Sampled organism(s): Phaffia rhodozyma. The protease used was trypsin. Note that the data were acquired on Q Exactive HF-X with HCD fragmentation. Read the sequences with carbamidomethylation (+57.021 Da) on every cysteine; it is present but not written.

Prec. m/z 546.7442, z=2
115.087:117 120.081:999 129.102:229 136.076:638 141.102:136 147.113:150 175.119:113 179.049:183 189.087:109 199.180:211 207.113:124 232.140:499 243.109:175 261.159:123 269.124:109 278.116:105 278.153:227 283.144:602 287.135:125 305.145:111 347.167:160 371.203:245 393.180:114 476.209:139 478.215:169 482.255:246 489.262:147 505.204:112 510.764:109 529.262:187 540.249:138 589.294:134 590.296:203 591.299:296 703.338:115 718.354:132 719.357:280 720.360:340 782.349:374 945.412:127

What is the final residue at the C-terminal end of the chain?
Lysine [K].

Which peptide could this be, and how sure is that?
{"FYNQFDMK": "very strong, 99%"}

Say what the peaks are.
147.113 = y1; 278.153 = y2; 393.180 = y3; 540.249 = y4; 782.349 = y6; 945.412 = y7; 129.102 = y1-H2O; 283.144 = a2; 505.204 = NQFD internal; 120.081 = imm(F); 136.076 = imm(Y)